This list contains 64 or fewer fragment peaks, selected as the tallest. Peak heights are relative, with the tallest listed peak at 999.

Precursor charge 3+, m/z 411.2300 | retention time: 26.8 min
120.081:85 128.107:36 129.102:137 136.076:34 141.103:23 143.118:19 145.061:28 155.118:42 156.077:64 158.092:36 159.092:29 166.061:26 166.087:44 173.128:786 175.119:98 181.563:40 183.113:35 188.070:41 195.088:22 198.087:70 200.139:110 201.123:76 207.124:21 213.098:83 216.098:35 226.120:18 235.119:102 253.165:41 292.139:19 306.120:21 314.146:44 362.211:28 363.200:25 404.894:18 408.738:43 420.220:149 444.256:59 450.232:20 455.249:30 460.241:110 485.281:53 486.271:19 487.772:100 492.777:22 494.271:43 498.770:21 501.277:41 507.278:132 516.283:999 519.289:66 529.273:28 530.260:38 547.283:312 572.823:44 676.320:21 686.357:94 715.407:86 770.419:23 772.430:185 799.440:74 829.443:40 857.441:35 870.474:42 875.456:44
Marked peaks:
| m/z | ion |
|---|---|
| 516.28 | y10++ |
| 173.13 | a2 |
| 547.28 | y5 |
| 507.28 | y10-H2O++ |
| 487.77 | y9++ |
| 175.12 | y1 |
| 686.36 | y6-NH3 |
| 201.12 | b2 |
| 799.44 | y7-NH3 |
| 198.09 | int(GSA-H2O) |
| 444.26 | y8++ |
| 572.82 | y11++ |
| 408.74 | y7++ |
| 870.47 | y8-NH3 |
| 530.26 | y5-NH3 |
| 158.09 | y1-NH3 |
| 216.10 | int(GSA) |
| 183.11 | b2-H2O |
| 145.06 | int(GS) |
| 529.27 | y5-H2O |
| 363.20 | y3 |
| 450.23 | y4 |
Likeliest peptide: SLGSALRPSTSR - 0.99
Monoisotopic mass: 1230.6680 Da
Mass error: +0.1 ppm
Taxon: Homo sapiens
Peptide ends: one end was not made by the enzyme

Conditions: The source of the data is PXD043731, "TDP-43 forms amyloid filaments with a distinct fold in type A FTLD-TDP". Material from Homo sapiens was analysed. enzyme=chymotrypsin. Mass spectrometer: Orbitrap Eclipse. Fragmentation method: HCD.